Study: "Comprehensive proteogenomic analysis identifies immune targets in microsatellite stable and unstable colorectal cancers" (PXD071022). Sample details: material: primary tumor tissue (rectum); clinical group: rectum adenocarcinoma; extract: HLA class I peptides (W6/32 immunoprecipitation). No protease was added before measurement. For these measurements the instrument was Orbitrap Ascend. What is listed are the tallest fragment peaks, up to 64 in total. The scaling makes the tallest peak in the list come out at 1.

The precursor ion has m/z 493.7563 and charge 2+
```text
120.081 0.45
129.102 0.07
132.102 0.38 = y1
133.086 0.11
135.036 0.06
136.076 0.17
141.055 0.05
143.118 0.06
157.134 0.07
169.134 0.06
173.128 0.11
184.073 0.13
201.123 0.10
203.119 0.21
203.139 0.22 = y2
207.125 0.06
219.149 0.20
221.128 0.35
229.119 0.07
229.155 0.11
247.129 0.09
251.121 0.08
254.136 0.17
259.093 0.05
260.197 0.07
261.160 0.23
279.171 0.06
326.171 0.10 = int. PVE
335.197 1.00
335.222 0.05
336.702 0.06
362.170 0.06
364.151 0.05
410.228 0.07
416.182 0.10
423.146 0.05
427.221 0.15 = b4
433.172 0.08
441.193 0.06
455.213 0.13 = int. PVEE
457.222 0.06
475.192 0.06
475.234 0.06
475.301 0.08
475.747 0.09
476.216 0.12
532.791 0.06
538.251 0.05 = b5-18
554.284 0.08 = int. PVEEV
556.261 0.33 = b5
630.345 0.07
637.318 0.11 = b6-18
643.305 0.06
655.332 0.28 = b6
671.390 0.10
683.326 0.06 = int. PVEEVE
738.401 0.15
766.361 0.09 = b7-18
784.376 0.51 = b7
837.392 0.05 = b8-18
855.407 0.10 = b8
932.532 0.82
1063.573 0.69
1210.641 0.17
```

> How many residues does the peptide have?
Residues: 9.

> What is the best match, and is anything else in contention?
TPVEEVEAL
Posterior probability: 0.85
Lower-ranked matches: LSPEDLEAI - 0.10
The evidence is split between these peptides.

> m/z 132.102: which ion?
The ion at m/z 132.102 is y1, corresponding to the last residue (L), charge 1+.

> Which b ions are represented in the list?
b4, b5, b6, b7 and b8.

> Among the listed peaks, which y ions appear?
y1 and y2.